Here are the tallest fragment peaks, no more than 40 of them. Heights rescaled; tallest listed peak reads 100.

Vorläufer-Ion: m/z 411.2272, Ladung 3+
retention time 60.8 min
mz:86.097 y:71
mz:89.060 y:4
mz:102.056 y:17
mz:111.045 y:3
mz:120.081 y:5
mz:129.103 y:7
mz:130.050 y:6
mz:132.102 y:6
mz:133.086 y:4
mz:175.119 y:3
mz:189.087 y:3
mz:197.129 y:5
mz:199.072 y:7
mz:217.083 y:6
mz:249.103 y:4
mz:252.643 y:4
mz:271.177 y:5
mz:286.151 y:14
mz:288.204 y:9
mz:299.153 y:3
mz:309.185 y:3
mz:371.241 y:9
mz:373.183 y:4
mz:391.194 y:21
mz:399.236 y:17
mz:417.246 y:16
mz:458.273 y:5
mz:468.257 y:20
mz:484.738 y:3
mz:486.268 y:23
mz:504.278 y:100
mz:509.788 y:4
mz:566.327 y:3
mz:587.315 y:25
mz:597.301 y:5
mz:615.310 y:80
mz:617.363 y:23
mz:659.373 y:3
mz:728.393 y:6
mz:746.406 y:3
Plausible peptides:
1. RELSEISERL 99%
Elemental formula: C51H90N16O19 | Calculated monoisotopic mass: 1230.6568 Da | Share of listed intensity explained: 87% | Backbone bonds with an ion: 8 of 9 | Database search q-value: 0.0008 | Neutral mass: 1230.660 Da
Peak labels:
504.278: y4
615.310: b5
86.097: immonium L/I
587.315: a5
486.268: b4
617.363: y5
468.257: b4-H2O
399.236: b3
102.056: immonium E
417.246: y3
286.151: b2
288.204: y2
371.241: a3
199.072: internal SE-H2O
132.102: y1
728.393: b6
217.083: internal SE
597.301: b5-H2O
458.273: a4
271.177: y2-NH3
252.643: y4 2+
373.183: internal SER
189.087: internal SE-CO
299.153: b5-H2O 2+
309.185: y5 2+
746.406: y6

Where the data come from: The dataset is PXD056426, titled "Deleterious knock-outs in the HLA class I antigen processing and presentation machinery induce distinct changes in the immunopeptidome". The sample originates from Homo sapiens. Conditions of this sample: strain: HAP1; material: cultured cells; extract: HLA class I immunopeptides (W6/32 immunoprecipitation). No enzymatic digestion preceded the measurement of these peptides. Spectra were recorded on Q Exactive HF using HCD fragmentation.